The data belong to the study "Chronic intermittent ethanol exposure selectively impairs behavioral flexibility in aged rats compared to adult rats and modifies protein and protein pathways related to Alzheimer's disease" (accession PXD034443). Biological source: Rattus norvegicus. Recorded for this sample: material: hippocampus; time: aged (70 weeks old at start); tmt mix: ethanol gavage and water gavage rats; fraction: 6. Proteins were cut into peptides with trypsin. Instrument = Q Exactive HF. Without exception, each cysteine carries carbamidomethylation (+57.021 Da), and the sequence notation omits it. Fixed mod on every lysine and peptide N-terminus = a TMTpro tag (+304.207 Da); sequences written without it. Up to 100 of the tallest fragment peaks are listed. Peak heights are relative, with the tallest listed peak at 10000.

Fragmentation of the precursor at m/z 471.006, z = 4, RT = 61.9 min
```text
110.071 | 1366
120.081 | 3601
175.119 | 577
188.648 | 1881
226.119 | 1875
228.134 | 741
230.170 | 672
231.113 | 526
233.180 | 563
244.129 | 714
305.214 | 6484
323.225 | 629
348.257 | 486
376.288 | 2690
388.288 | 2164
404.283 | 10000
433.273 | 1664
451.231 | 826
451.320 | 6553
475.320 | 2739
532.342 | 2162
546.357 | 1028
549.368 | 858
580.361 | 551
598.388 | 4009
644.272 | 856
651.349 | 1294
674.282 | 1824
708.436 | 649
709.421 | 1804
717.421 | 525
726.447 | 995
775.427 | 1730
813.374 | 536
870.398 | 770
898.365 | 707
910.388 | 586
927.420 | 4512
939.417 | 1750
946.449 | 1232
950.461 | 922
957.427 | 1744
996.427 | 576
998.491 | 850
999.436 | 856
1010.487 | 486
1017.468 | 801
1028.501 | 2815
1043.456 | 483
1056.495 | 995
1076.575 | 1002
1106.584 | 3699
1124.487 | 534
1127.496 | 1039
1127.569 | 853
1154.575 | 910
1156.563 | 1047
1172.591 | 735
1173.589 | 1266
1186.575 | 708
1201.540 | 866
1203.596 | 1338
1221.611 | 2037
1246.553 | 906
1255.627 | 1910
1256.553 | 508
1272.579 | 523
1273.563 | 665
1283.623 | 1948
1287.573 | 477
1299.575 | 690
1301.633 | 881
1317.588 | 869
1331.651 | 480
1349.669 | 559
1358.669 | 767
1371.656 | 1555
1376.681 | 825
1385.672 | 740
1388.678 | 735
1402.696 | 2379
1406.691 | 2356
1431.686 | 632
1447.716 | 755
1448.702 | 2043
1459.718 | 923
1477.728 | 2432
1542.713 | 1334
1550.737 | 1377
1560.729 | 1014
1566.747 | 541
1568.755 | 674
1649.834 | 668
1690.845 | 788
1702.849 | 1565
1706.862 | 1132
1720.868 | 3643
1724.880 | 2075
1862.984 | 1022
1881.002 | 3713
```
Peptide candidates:
* VAGQDGSVVQFK with a calcium ion in place of two protons (+37.947 Da) (unlocalised), probability 0.90
Peaks accounted for: {"120.081": "imm(F)", "226.119": "internal GSV-18", "244.129": "internal GSV", "305.214": "intact tag", "376.288": "a1", "404.283": "b1", "451.320": "y1", "475.320": "b2", "532.342": "b3", "598.388": "y2", "708.436": "y3-18", "709.421": "y3-17", "726.447": "y3", "813.374": "b5", "870.398": "b6", "939.417": "b7-18", "957.427": "b7", "1028.501": "a8", "1056.495": "b8", "1203.596": "y8-18", "1221.611": "y8", "1255.627": "a10", "1283.623": "b10", "1331.651": "y9-18", "1349.669": "y9", "1388.678": "y10-18", "1406.691": "y10", "1459.718": "y11-18", "1477.728": "y11", "1881.002": "prec"}